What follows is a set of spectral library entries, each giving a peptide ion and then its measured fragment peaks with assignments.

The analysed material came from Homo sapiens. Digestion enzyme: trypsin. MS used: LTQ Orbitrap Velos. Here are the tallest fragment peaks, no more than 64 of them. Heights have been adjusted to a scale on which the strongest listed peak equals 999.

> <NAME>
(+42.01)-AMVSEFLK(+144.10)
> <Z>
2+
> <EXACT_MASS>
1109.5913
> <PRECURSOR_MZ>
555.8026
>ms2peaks
(102.0546 40) [imm. E]
(104.0526 522) [imm. M]
(110.0710 456)
(120.0806 401) [imm. F]
(129.1022 35)
(133.0855 45)
(136.0756 178)
(145.1074 270)
(149.0232 276)
(158.0917 43)
(158.1007 31)
(159.0916 72)
(163.1183 255)
(167.0343 113)
(169.0964 30) [internal-VS-18]
(169.1338 30)
(171.0754 32)
(175.1190 135)
(183.1130 37)
(183.1500 34)
(185.0935 28)
(187.1074 36) [internal-VS]
(189.0865 42) [internal-SE-28]
(195.1604 40)
(197.1290 26)
(201.1234 40)
(203.1211 92)
(213.0873 41)
(215.1393 35)
(216.1457 26)
(217.0819 141) [internal-SE]
(228.1826 94)
(230.1997 32)
(231.1137 35)
(233.1638 27)
(245.0953 294) [b2]
(246.1561 38)
(246.1938 80)
(249.1229 33)
(258.1920 37)
(279.1588 312)
(280.1783 118)
(289.2125 43)
(291.2151 999) [y1]
(300.1367 46)
(301.1991 89)
(316.1711 43) [a3]
(344.1651 43) [b3]
(348.2371 58)
(364.1493 31) [internal-SEF]
(388.2672 83)
(390.4874 85)
(390.7306 25)
(390.7734 29)
(402.2478 44)
(404.2990 317) [y2]
(405.2937 25)
(413.1860 32) [b4-18]
(513.3511 42)
(551.3676 181) [y3]
(586.3276 37)
(662.4012 30) [y4-18]
(680.4158 25) [y4]
(767.4431 115) [y5]
P(correct): 99%

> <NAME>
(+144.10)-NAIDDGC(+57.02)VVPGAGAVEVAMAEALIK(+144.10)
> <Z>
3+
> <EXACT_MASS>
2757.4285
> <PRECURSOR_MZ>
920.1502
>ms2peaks
(145.1077 50) [cleaved tag]
(155.0815 130) [internal-PG]
(172.1087 61)
(201.0868 59) [internal-AE]
(201.1229 44) [internal-ID-28]
(226.1188 229) [internal-PGA]
(228.1376 58)
(229.1172 145) [internal-ID]
(259.1533 38) [b1]
(283.1400 344) [internal-PGAG]
(289.2119 43)
(291.2151 999) [y1]
(300.1536 41) [internal-AID]
(326.1831 280)
(330.1929 64) [b2]
(354.1776 666) [internal-PGAGA]
(404.2993 500) [y2]
(425.2537 128)
(429.0893 449)
(435.2348 38)
(443.2725 172) [b3]
(444.2632 679)
(444.4378 130)
(444.5139 722)
(445.6728 43)
(445.7112 38)
(449.7195 62)
(453.2464 350) [internal-PGAGAV]
(465.2099 71)
(474.2041 49)
(495.2273 46)
(517.3839 316) [y3]
(544.2606 38)
(554.2935 75)
(558.3004 241) [b4]
(559.3197 38)
(564.2782 120)
(582.2886 702)
(587.2979 50)
(588.4198 355) [y4]
(631.8649 38)
(659.7274 41)
(673.3283 261) [b5]
(681.3560 243)
(699.4554 59) [y5-18]
(717.4636 285) [y5]
(730.3565 123) [b6]
(752.3984 127)
(788.5001 367) [y6]
(799.3709 315)
(835.9825 39)
(836.4612 84)
(847.1391 38)
(862.3810 91) [a7]
(890.3813 403) [b7]
(898.4395 167)
(989.4491 441) [b8]
(990.5676 241)
(1013.3439 42)
(1086.5211 49)
(1088.5176 579) [b9]
(1218.6974 95) [y10]
(1497.2089 38)
(1823.2036 41)
P(correct): 99%